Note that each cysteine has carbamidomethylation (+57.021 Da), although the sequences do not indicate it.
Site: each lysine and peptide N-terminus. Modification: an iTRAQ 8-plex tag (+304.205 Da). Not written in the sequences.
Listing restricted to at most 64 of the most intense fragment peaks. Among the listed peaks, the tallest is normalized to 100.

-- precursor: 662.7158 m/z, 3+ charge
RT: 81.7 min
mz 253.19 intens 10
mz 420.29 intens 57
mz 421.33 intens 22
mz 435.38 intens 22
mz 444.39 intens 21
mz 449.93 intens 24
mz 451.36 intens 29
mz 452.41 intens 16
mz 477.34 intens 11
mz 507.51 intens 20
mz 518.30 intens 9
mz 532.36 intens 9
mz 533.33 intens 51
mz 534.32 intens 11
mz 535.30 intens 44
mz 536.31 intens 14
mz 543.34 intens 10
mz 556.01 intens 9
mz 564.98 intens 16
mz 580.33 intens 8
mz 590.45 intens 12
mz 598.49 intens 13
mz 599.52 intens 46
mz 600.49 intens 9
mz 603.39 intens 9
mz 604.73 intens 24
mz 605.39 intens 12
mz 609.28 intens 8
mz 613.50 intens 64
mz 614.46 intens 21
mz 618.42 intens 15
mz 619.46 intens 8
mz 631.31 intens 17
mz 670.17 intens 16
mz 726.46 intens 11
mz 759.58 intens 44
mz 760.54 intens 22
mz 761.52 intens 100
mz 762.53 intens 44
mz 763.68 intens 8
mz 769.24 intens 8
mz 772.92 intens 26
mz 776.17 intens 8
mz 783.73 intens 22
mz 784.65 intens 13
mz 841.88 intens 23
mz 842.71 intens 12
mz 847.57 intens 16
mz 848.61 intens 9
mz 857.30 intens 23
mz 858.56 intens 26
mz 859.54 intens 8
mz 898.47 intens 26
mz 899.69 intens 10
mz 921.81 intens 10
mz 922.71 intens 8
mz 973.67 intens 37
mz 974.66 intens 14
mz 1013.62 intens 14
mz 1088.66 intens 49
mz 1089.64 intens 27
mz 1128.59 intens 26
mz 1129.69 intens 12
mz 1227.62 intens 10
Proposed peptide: DILLVN(deam)DHLLNFVR 99%
Modifications: deamidation on N6
Molecular formula: C84[13C]7H148N23[15N]O25
Calculated mass: 1985.1253 Da
Share of listed intensity explained: 63%
Bond coverage: 11 of 13
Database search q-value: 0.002
Observed mass: 1985.126 Da
Fragment annotation:
420.29	b(1)
421.33	y(3)
449.93	y(7)(2+)
507.51	y(8)(2+)
518.30	y(4)-NH3
533.33	b(2)
534.32	b(2) iso1
535.30	y(4)
536.31	y(4) iso1
564.98	y(9)(2+)
613.50	b(8)(2+)
618.42	a(3)
670.17	b(9)(2+)
726.46	b(10)(2+)
759.58	b(4)
760.54	b(4) iso1
761.52	y(6)
762.53	y(6) iso1
783.73	b(11)(2+)
857.30	b(12)(2+)
858.56	b(5)
859.54	b(5) iso1
973.67	b(6)
974.66	b(6) iso1
1013.62	y(8)
1088.66	b(7)
1089.64	b(7) iso1
1128.59	y(9)
1129.69	y(9) iso1
1227.62	y(10)

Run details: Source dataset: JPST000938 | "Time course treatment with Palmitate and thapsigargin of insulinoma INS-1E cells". Source species: Rattus rattus. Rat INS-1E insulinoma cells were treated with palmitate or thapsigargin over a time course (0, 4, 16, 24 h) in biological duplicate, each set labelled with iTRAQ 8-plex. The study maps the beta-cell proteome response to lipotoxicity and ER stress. Sample conditions: material: INS-1E insulinoma cells; strain: INS-1E. Peptides were produced with trypsin as the protease. The spectra come from LTQ Orbitrap Velos, and fragmentation was by CID. Fragment masses are of low resolution, good to about 0.5 m/z.